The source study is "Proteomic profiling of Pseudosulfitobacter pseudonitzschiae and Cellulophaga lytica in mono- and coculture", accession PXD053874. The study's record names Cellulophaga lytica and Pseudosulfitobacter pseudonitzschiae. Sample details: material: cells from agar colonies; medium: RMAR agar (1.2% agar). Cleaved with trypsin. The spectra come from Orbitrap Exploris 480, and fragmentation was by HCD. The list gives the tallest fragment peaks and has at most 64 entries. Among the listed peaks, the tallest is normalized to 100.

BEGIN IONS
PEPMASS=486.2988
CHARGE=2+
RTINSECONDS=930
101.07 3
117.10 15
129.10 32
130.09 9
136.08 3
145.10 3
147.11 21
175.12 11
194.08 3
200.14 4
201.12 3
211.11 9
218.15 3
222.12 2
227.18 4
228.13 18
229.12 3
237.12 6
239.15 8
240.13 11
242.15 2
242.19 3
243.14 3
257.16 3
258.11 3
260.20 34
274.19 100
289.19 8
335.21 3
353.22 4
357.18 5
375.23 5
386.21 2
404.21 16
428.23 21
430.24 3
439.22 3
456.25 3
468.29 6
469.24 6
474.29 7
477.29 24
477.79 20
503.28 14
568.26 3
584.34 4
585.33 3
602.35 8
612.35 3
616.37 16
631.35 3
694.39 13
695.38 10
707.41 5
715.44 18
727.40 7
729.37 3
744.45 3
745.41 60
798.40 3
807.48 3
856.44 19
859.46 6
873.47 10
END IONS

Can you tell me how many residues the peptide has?
8 residues long.

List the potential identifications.
QKIQVDLK - confident, 99%

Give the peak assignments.
147.11 -> y_1 +K, 260.20 -> y_2 +L, 375.23 -> y_3 +D, 474.29 -> y_4 +V, 602.35 -> y_5 +Q, 715.44 -> y_6 +I, 257.16 -> b_2 +QK, 129.10 -> y_1-H2O, 130.09 -> y_1-NH3, 242.19 -> y_2-H2O, 584.34 -> y_5-H2O, 239.15 -> b_2-H2O, 240.13 -> b_2-NH3, 353.22 -> b_3-NH3, 694.39 -> b_6-H2O, 695.38 -> b_6-NH3, 807.48 -> b_7-H2O, 101.07 -> a_1, 477.29 -> parent-H2O++, 477.79 -> parent-NH3++, 456.25 -> IQVD internal
Further peaks fit a co-eluting peptide: VQELVDAAK [z=2] - 218.15 -> y_2, 228.13 -> b_2, 289.19 -> y_3, 357.18 -> b_3, 404.21 -> y_4, 503.28 -> y_5, 616.37 -> y_6, 745.41 -> y_7, 873.47 -> y_8